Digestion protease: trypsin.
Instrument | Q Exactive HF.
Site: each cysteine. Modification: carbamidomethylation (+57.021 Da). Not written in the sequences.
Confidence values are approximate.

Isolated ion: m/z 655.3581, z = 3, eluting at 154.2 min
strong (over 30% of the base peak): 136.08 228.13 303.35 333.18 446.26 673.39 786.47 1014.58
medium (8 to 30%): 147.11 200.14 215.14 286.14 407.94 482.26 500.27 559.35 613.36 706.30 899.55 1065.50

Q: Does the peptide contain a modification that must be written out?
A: No, none.

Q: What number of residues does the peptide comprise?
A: The peptide has 18 residues.

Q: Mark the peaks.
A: {"immonium Y": 136.08, "y1": 147.11, "int. LN-CO": 200.14, "b2": 215.14, "int. LN": 228.13, "int. DGI": 286.14, "y3": 333.18, "y4": 446.26, "b5-H2O": 482.26, "b5": 500.27, "y5": 559.35, "b6": 613.36, "y6": 673.39, "y7": 786.47, "y8": 899.55, "y9": 1014.58, "b10": 1065.50}

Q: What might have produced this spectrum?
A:
#1 LTDGIISSYDILNILGEK, very high, 99%

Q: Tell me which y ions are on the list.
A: y1, y3, y4, y5, y6, y7, y8 and y9.

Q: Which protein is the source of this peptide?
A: DNA-directed RNA polymerase subunit beta' (rpoC, B9L7J7, Nautilia profundicola), residues 1334 to 1351.

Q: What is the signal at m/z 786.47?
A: m/z 786.47: y7, the last 7 residues (LNILGEK), charge 1+.